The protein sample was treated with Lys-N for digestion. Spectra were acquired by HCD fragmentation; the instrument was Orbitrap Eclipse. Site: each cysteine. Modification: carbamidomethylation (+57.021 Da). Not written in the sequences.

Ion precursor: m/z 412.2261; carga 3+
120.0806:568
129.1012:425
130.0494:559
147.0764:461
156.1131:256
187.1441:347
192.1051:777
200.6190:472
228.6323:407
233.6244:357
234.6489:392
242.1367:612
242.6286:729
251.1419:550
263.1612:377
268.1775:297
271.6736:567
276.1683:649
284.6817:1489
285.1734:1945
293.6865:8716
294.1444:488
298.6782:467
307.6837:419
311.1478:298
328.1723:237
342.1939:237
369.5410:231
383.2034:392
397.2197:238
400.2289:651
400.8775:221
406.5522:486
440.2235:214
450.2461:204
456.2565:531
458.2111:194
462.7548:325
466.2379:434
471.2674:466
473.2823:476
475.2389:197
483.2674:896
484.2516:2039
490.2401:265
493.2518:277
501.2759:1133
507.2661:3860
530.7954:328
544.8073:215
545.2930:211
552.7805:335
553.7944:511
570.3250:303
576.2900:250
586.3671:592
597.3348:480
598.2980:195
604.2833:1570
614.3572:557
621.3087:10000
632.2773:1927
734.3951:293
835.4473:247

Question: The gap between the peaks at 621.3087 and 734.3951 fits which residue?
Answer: The two peaks differ by 113.0864; this matches leucine or isoleucine (L/I), residue mass 113.0841.

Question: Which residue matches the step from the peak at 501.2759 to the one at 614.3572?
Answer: A gap of 113.0813 fits leucine or isoleucine (L/I), residue mass 113.0841.

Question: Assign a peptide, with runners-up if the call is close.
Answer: KRDTINGRFQ (confidence 99%)

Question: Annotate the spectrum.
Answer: 120.0806 [Imm-F], 130.0494 [y1-NH3], 147.0764 [y1], 192.1051 [b3-NH3++], 200.6190 [b3++], 242.1367 [b4-H2O++], 242.6286 [b4-NH3++], 251.1419 [b4++], 268.1775 [b2-NH3], 294.1444 [y2], 298.6782 [b5-H2O++], 307.6837 [b5++], 328.1723 [int NGR], 383.2034 [b3-NH3], 400.2289 [b3], 406.5522 [precursor-NH3+++], 450.2461 [y3], 462.7548 [b8-NH3++], 471.2674 [b8++], 473.2823 [a4], 475.2389 [int NGRF], 483.2674 [b4-H2O], 484.2516 [b4-NH3], 490.2401 [y4-NH3], 501.2759 [b4], 507.2661 [y4], 544.8073 [b9++], 553.7944 [y9++], 586.3671 [a5], 597.3348 [b5-NH3], 604.2833 [y5-NH3], 614.3572 [b5], 621.3087 [y5], 734.3951 [y6], 835.4473 [y7]

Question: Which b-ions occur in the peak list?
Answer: b3, b4, b5, b8 and b9.

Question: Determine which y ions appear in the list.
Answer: y1, y2, y3, y4, y5, y6, y7 and y9.

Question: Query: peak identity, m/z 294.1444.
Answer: At m/z 294.1444 the ion is y2, which denotes the last 2 residues (FQ), charge 1+.

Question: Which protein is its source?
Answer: Spectrin alpha chain, non-erythrocytic 1 (SPTAN1, Q13813), residues 1738 to 1747.